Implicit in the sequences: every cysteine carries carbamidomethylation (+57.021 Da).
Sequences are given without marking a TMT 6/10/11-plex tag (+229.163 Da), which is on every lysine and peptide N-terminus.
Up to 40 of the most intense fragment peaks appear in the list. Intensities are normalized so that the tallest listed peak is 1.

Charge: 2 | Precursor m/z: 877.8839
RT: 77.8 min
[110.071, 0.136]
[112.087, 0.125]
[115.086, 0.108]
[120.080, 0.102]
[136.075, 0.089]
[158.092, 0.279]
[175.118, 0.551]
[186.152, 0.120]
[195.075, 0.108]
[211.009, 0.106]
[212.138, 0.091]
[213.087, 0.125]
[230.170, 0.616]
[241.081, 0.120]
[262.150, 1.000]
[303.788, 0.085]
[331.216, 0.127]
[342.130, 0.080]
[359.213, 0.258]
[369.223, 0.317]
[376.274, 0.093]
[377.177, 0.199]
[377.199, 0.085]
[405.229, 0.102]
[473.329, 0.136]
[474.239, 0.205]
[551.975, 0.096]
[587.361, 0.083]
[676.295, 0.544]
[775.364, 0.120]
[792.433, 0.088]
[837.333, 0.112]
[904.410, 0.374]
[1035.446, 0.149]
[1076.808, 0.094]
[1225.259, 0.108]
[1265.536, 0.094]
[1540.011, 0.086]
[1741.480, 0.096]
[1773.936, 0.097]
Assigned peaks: 175.118 [y1+] | 262.150 [y2+] | 377.177 [y3+] | 359.213 [b1+] | 474.239 [b2+] | 676.295 [b4+] | 775.364 [b5+] | 904.410 [b6+] | 1035.446 [b7+] | 158.092 [y1-NH3+] | 331.216 [a1+] | 112.087 [imm. R-NH3] | 230.170 [intact tag]
Best match: EDSDVEMVEDDSR (very strong, 99%)
Chemical formula: C66[13C]4H112N17[15N]O32S
Monoisotopic mass: 1753.7515 Da
Matched intensity: 61%
Bonds covered: 9 of 12
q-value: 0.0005
Observed mass: 1753.753 Da

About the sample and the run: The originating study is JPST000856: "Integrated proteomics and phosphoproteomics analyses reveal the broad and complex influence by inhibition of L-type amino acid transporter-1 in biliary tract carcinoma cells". Sample origin: Homo sapiens. Experimental condition: strain: KKU-055; material: biliary tract cancer cells; extract: whole proteome. The protease used was trypsin. Data acquired on Q Exactive.